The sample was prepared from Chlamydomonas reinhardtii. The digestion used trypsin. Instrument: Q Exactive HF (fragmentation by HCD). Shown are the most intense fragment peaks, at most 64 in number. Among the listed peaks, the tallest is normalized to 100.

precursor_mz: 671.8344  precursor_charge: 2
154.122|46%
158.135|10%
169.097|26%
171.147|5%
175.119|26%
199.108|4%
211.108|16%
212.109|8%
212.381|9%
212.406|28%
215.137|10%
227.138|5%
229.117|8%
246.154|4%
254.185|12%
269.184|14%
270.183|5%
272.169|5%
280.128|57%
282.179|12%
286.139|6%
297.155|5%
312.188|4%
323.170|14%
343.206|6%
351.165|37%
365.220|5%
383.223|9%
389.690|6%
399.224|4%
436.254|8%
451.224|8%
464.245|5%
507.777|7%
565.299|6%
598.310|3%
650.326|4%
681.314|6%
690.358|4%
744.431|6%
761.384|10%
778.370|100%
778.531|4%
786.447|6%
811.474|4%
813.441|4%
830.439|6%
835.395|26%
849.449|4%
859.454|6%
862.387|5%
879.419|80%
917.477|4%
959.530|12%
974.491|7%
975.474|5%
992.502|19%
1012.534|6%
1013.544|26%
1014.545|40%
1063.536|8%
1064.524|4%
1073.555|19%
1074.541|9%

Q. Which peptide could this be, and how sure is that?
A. [Gln->pyro-Glu]-QAPAITPTEFER
Certainty: very high, 99%

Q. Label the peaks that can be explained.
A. 169.097 = int AP, 175.119 = y1, 199.108 = int TP, 215.137 = int IT, 280.128 = b3, 282.179 = int PAI, 312.188 = int ITP, 323.170 = a4, 351.165 = b4, 389.690 = y6(2+), 436.254 = a5, 451.224 = y3, 464.245 = b5, 565.299 = b6, 681.314 = y5, 778.370 = y6, 862.387 = y7-NH3, 879.419 = y7, 974.491 = y8-H2O, 975.474 = y8-NH3, 992.502 = y8, 1063.536 = y9